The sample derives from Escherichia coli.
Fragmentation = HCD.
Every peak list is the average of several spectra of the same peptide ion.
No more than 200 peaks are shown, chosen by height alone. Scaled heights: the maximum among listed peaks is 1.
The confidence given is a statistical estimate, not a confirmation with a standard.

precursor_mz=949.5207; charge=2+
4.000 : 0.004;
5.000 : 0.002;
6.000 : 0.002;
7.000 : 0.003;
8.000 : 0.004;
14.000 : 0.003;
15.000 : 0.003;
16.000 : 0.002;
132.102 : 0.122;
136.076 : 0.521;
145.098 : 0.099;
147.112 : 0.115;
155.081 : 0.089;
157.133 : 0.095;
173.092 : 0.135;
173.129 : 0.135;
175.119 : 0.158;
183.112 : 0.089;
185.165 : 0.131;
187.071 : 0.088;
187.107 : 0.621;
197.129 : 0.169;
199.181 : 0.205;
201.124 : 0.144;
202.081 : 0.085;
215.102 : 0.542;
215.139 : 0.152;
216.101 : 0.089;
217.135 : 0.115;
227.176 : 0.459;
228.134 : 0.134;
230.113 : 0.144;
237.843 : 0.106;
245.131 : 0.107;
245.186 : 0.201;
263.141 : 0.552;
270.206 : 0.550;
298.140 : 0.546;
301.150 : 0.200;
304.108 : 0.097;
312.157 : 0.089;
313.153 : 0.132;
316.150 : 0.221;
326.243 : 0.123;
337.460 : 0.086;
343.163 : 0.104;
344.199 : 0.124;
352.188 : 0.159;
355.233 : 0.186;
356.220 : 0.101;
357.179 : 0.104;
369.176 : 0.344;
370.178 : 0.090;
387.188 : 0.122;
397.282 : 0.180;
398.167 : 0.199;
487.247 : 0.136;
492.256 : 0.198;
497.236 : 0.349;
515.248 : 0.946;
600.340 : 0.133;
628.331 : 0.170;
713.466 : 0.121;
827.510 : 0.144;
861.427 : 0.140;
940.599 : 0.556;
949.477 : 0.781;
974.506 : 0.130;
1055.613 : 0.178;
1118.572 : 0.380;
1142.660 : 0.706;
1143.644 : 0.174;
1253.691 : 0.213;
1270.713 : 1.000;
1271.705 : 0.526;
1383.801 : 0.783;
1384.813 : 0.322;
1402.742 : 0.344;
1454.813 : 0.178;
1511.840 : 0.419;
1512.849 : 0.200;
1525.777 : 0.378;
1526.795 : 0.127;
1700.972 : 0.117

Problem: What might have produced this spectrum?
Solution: DVTAGAIQSDINRLAQLL, confident, 99%

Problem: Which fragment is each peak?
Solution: 132.10 is y1, 145.10 is internal TA-CO, 155.08 is internal TA-H2O, 173.09 is internal TA, 173.13 is internal VT-CO, 183.11 is internal VT-H2O, 187.11 is a2, 201.12 is internal VT, 215.10 is b2, 216.10 is internal QS, 227.18 is y2-H2O, 228.13 is internal IN, 230.11 is internal TAG, 245.19 is y2, 298.14 is b3-H2O, 301.15 is internal TAGA, 316.15 is b3, 343.16 is internal DIN, 355.23 is y3-H2O, 356.22 is y3-NH3, 369.18 is b4-H2O, 370.18 is b4-H2O M+1, 387.19 is b4, 487.25 is a6, 497.24 is b6-H2O, 515.25 is b6, 600.34 is a7, 628.33 is b7, 713.47 is y6, 827.51 is y7, 940.60 is y8, 1055.61 is y9, 1142.66 is y10, 1253.69 is y11-NH3, 1270.71 is y11, 1271.71 is y11 M+1, 1383.80 is y12, 1384.81 is y12 M+1, 1511.84 is y14, 1512.85 is y14 M+1, 1525.78 is b15, 1526.80 is b15 M+1

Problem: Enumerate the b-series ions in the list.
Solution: b2, b3, b4, b6, b7 and b15.